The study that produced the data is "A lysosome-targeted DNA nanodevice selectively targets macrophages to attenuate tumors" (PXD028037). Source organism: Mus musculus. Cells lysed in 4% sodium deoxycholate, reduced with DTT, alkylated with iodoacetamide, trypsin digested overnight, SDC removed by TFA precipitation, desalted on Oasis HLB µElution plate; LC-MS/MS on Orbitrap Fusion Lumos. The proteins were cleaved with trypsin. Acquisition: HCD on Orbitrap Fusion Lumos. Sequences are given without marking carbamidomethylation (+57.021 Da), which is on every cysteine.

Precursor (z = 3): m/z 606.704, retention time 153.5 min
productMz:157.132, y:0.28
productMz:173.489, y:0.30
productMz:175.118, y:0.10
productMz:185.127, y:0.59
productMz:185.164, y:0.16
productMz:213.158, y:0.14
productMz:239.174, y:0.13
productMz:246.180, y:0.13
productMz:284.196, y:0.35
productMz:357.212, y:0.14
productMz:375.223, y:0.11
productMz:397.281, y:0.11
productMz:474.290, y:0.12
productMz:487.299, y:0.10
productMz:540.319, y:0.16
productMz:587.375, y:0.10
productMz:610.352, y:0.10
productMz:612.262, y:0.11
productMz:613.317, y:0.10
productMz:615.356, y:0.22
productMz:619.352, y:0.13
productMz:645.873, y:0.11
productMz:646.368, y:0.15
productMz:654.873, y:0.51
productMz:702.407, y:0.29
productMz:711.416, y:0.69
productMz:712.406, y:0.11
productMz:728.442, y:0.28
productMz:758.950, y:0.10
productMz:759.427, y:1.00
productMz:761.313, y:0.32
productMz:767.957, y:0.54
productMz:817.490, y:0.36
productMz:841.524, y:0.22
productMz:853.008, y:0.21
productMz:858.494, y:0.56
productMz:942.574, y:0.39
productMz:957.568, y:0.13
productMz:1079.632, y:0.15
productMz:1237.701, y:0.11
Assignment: LAVLLAGTHTLLQQALR
Match probability: 99%
Formula: C82H144N24O22
Monoisotopic mass: 1817.0887 Da
Explained intensity: 65%
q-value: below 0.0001
From protein: COMM domain-containing protein 5 (Commd5, Q8R395)
Residues: 82-98
Observed mass: 1817.090 Da
Peaks accounted for: 157.132 = a2, 175.118 = y1, 185.127 = b2, 185.164 = int. VL-28, 213.158 = int. VL, 284.196 = b3, 397.281 = b4, 487.299 = y4, 540.319 = y9^2, 610.352 = y11-18^2, 615.356 = y5, 619.352 = y11^2, 645.873 = y12-18^2, 654.873 = y12^2, 702.407 = y13-18^2, 711.416 = y13^2, 728.442 = y6, 758.950 = y14-18^2, 767.957 = y14^2, 817.490 = y15^2, 841.524 = y7, 853.008 = y16^2, 942.574 = y8, 1079.632 = y9, 1237.701 = y11
Likely interfering peptide: MSINAEDVVVGDLVEVK, 3+, precursor 606.32. Ions: 246.180 = y2, 375.223 = y3, 474.290 = y4, 587.375 = y5, 759.427 = y7, 761.313 = b7, 858.494 = y8